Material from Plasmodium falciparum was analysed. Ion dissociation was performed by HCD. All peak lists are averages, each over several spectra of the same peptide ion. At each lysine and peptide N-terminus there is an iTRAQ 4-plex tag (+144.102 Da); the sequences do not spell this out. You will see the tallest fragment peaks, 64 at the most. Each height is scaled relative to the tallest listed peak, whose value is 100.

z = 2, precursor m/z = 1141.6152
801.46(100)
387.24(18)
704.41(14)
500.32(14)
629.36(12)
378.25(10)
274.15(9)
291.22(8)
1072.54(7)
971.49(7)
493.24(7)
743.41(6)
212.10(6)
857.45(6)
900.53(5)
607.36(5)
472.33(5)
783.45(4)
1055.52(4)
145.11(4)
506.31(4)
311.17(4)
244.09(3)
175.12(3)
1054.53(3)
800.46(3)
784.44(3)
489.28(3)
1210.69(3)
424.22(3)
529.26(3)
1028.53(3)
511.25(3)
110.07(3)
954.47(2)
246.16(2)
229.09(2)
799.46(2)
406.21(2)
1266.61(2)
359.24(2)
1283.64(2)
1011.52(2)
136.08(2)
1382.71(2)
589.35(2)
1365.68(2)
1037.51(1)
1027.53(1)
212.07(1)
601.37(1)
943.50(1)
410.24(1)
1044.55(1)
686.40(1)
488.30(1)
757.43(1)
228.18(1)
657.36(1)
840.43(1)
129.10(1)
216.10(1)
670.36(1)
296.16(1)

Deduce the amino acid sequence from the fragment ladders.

The precursor, m/z 1141.6152 with charge state 2+, has neutral mass 2281.216 Da.

Reading the y ions from the C-terminus, with water plus a proton (19.018) as the start:
y1 291.22: +272.20 = K(+144.10)
y2 378.25: +87.03 = S
y3 506.31: +128.06 = Q
y4 607.36: +101.05 = T
y5 704.41: +97.05 = P
y6 801.46: +97.05 = P
y7 900.53: +99.07 = V
y? 1210.69: +310.16 = a stretch that the mass alone does not identify
Interval from the last y ion to the full peptide (MH+): 1071.53 = a stretch that the mass alone does not identify

b series, read from the N-terminus, starting from a proton (1.007):
b1 274.15: +273.14 = E with the terminal +144.10
b2 387.24: +113.09 = L/I
b3 500.32: +113.08 = L/I
b4 629.36: +129.04 = E
b5 743.41: +114.05 = N
b6 857.45: +114.04 = N
b7 971.49: +114.04 = N
b8 1072.54: +101.05 = T
b10 1283.64: +211.10 = a gap that fits N + P (order open)
b11 1382.71: +99.07 = V

What the steps support is ELLENNNT{211.10}VVPPTQSK; they leave the rest open. Mass does not tell L from I, so L stands for either.

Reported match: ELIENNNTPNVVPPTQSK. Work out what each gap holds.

211.10 = PN (calculated 211.096)
Total: 2281.216 Da calculated, 2281.216 Da from the precursor.

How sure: 99%
Fragment ions: whole tag at 145.11 | internal PN at 212.10 | internal NT at 216.10 | internal NN at 229.09 | internal EN at 244.09 | a1 at 246.16 | b1 at 274.15 | y1 at 291.22 | internal PPT at 296.16 | internal PNV at 311.17 | a2 at 359.24 | y2 at 378.25 | b2 at 387.24 | internal PNVV at 410.24 | internal PPTQ at 424.22 | a3 at 472.33 | y3-H2O at 488.30 | y3-NH3 at 489.28 | b3 at 500.32 | y3 at 506.31 | internal PPTQS at 511.25 | y4-H2O at 589.35 | a4 at 601.37 | y4 at 607.36 | b4 at 629.36 | y5-H2O at 686.40 | y5 at 704.41 | b5 at 743.41 | y6-H2O at 783.45 | y6-H2O isotope at 784.44 | y6 at 801.46 | b6-NH3 at 840.43 | b6 at 857.45 | y7 at 900.53 | a7 at 943.50 | b7-NH3 at 954.47 | b7 at 971.49 | a8 at 1044.55 | b8-H2O at 1054.53 | b8-NH3 at 1055.52 | b8 at 1072.54 | y10 at 1210.69 | b10-NH3 at 1266.61 | b10 at 1283.64 | b11-NH3 at 1365.68 | b11 at 1382.71